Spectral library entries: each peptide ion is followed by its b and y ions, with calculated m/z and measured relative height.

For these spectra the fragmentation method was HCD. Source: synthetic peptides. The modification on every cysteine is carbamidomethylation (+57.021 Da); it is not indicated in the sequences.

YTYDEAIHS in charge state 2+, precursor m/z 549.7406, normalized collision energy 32
'243.109': 100 y2
'265.118': 33 b2
'356.193': 13 y3
'427.230': 13 y4
'556.273': 18 y5
'671.299': 32 y6
'834.363': 50 y7
'935.411': 20 y8

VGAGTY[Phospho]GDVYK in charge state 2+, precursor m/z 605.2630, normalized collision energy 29
'147.113': 17 y1
'157.097': 54 b2
'228.134': 21 b3
'285.156': 4 b4
'310.176': 22 y2
'409.245': 16 y3
'463.189': 32 y7^2+
'491.700': 80 y8^2+
'524.271': 1 y4
'527.218': 43 y9^2+
'555.729': 27 y10^2+
'581.293': 21 y5
'801.281': 8 b8
'824.323': 43 y6
'900.350': 3 b9
'925.370': 31 y7
'982.392': 100 y8
'1053.429': 31 y9
'1063.413': 1 b10
'1110.450': 71 y10

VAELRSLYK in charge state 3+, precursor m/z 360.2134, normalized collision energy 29
'147.113': 50 y1
'171.113': 11 b2
'310.176': 26 y2
'390.242': 32 y6^2+
'454.764': 29 y7^2+
'490.282': 100 y8^2+
'510.292': 4 y4
'666.393': 7 y5
'779.477': 21 y6
'908.520': 5 y7

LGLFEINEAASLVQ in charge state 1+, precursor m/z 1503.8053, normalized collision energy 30
'147.076': 6 y1
'171.113': 4 b2
'246.145': 7 y2
'284.197': 24 b3
'359.229': 4 y3
'431.265': 17 b4
'560.308': 100 b5
'673.392': 47 b6
'787.435': 25 b7
'916.477': 50 b8
'987.515': 41 b9
'1058.552': 30 b10
'1145.584': 19 b11

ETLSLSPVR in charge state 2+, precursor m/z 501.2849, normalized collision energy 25
'175.119': 4 y1
'231.098': 17 b2
'329.698': 3 y6^2+
'344.182': 3 b3
'371.240': 37 y3
'386.240': 11 y7^2+
'431.214': 4 b4
'436.764': 2 y8^2+
'458.272': 100 y4
'571.356': 51 y5
'658.388': 88 y6
'771.472': 42 y7
'872.520': 1 y8

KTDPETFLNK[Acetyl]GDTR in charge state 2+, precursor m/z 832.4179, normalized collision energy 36
'175.119': 12 y1
'230.150': 4 b2
'276.167': 85 y2
'345.177': 27 b3
'448.215': 7 y4
'618.321': 7 y5
'732.363': 18 y6
'845.448': 21 y7
'992.516': 22 y8
'1093.564': 30 y9
'1222.606': 11 y10
'1319.659': 100 y11
'1434.686': 10 y12
'1535.734': 9 y13

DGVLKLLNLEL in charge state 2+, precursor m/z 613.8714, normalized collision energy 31
'132.102': 60 y1
'173.056': 21 b2
'261.145': 26 y2
'272.124': 100 b3
'374.229': 7 y3
'385.208': 22 b4
'427.261': 5 b8^2+
'483.803': 3 b9^2+
'488.271': 3 y4
'513.303': 10 b5
'626.387': 21 b6
'714.440': 2 y6
'739.471': 22 b7
'842.535': 7 y7
'853.514': 41 b8
'955.619': 5 y8
'966.598': 12 b9

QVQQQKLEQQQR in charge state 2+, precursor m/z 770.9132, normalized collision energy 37
'175.119': 23 y1
'228.134': 28 b2
'303.178': 11 y2
'356.193': 21 b3
'431.236': 14 y3
'484.251': 5 b4
'559.295': 46 y4
'657.350': 6 y10^2+
'688.337': 66 y5
'706.884': 13 y11^2+
'801.421': 100 y6
'929.516': 65 y7
'1057.575': 48 y8
'1185.633': 38 y9
'1313.692': 41 y10
'1412.760': 3 y11

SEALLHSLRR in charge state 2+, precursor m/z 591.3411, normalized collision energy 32
'175.119': 79 y1
'217.082': 28 b2
'288.119': 76 b3
'331.220': 2 y2
'334.701': 19 y5^2+
'391.243': 15 y6^2+
'401.203': 31 b4
'444.304': 3 y3
'447.785': 16 y7^2+
'483.304': 100 y8^2+
'504.285': 3 b9^2+
'531.336': 17 y4
'547.825': 4 y9^2+
'668.395': 29 y5
'738.378': 5 b7
'781.479': 12 y6
'851.462': 3 b8
'894.563': 2 y7
'1007.563': 36 b9

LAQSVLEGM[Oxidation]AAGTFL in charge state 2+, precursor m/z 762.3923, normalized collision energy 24
'132.102': 12 y1
'185.128': 7 b2
'279.170': 100 y2
'313.187': 19 b3
'380.218': 4 y3
'400.219': 8 b4
'437.239': 10 y4
'499.287': 24 b5
'508.277': 11 y5
'579.314': 13 y6
'612.372': 21 b6
'741.414': 23 b7
'783.371': 21 y8
'798.436': 6 b8
'912.413': 12 y9
'945.471': 13 b9
'1016.508': 20 b10
'1025.497': 20 y10
'1087.545': 20 b11
'1144.567': 13 b12
'1245.614': 27 b13

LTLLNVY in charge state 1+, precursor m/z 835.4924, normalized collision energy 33
'182.081': 15 y1
'215.139': 81 b2
'281.150': 31 y2
'328.223': 100 b3
'441.307': 42 b4
'555.350': 58 b5
'654.419': 69 b6

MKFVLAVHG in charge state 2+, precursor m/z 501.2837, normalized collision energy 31
'213.098': 84 y2
'260.143': 43 b2
'312.167': 19 y3
'383.204': 19 y4
'407.211': 28 b3
'435.763': 31 y8^2+
'463.768': 5 b8^2+
'496.288': 35 y5
'506.280': 6 b4
'595.356': 34 y6
'619.364': 3 b5
'690.401': 4 b6
'742.425': 100 y7
'789.469': 9 b7
'870.520': 11 y8